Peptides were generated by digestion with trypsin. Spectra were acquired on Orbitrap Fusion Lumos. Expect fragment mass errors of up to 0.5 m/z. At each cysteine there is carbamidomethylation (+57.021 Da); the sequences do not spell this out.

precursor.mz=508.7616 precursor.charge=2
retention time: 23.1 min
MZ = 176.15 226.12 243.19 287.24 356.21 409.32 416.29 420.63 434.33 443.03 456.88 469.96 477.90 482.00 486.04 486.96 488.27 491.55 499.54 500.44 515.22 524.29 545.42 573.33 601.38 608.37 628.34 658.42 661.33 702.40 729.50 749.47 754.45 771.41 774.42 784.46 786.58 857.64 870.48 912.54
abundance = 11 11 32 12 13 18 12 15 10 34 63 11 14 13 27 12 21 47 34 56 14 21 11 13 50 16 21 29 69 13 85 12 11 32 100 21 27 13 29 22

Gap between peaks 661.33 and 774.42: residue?
Subtraction gives 113.09, which matches the residue mass of leucine or isoleucine (L/I) (113.08).

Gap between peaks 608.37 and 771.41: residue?
Gap: 163.04 | Match: tyrosine (Y) | Residue mass: 163.06

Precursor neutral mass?
1015.509 Da, calculated as (m/z − 1.00728) × 2.

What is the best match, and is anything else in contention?
NQLHDYVK, very strong

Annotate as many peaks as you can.
y6+	774.42
y5+	661.33
prec-H2O++	499.54
b2+	243.19
b6+	771.41
b7+	870.48
y4+	524.29
y3+	409.32
b5+	608.37
b3+	356.21
b2-NH3+	226.12
b6-NH3+	754.45